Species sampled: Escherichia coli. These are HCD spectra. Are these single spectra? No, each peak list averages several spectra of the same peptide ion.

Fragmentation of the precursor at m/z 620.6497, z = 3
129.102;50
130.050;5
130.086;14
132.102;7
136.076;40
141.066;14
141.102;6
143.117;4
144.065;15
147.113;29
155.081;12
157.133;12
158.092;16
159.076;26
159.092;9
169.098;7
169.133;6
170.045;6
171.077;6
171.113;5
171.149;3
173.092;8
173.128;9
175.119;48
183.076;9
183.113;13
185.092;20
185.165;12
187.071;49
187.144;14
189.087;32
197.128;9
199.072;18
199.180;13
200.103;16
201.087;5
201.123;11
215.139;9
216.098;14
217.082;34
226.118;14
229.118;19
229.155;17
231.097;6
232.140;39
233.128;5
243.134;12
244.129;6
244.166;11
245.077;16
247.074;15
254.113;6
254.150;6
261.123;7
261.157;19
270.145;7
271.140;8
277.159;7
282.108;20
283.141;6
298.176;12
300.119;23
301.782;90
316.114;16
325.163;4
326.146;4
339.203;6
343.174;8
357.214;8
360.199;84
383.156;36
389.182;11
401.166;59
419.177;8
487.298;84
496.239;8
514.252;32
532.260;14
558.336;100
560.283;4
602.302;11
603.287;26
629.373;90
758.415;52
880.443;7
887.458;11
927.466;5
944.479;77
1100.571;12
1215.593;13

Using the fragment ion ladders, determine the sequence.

A neutral mass of 1858.927 Da follows from the precursor at m/z 620.6497 with charge 3+.

y series read C-terminus first; origin at water plus a proton (19.018):
y1 175.119: +156.101 = R
y2 232.140: +57.021 = G
y3 360.199: +128.059 = Q
y4 487.298: +127.099 = L/I(+14.02)
y5 558.336: +71.038 = A
y6 629.373: +71.037 = A
y7 758.415: +129.042 = E
y8 887.458: +129.043 = E
y9 944.479: +57.021 = G
y? 1100.571: +156.092 = a mass that would fit R, or G + V
y? 1215.593: +115.022 = D
From the final y ion to the full peptide (MH+): 644.34 = a stretch of undetermined residues

Beginning at a proton (1.007), read the b ions from the N-terminus:
b2 217.082: +216.075 = a mass that would fit C + L/I, or D + T, or E + S
b4 419.177: +202.095 = a mass that would fit A + M, or C + V, or T + T
b5 532.260: +113.083 = L/I

Given the precursor mass, the b ion at 532.260 and the y ion at 1215.593 break bonds that are 113.09 apart: L/I

What the steps support is <gap 216.075><gap 202.095>LLD<gap 156.092>GEEAAL(me)QGR; they leave the rest open. Leu and Ile weigh the same, so both are written L.

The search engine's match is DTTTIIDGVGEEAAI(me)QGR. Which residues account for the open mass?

216.075 Da is DT, whose residues add up to 216.075.
202.095 Da is TT, whose residues add up to 202.095.
156.092 Da is GV, whose residues add up to 156.090.
The whole peptide comes to 1858.927 Da, against 1858.927 measured.

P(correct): 0.99
Annotated peaks:
158.092 y1-NH3+
159.076 internal GE-CO
173.092 internal EA-CO
175.119 y1+
183.076 internal EA-H2O
187.071 internal GE
187.144 internal TI-CO
189.087 a2+
197.128 internal TI-H2O
199.072 b2-H2O+
201.087 internal EA
201.123 internal ID-CO
215.139 internal TI
217.082 b2+
229.118 internal ID
232.140 y2+
300.119 b3-H2O+
316.114 internal GEE
343.174 y3-NH3+
360.199 y3+
401.166 b4-H2O+
419.177 b4+
487.298 y4+
514.252 b5-H2O+
532.260 b5+
558.336 y5+
629.373 y6+
758.415 y7+
887.458 y8+
944.479 y9+
1100.571 y11+
1215.593 y12+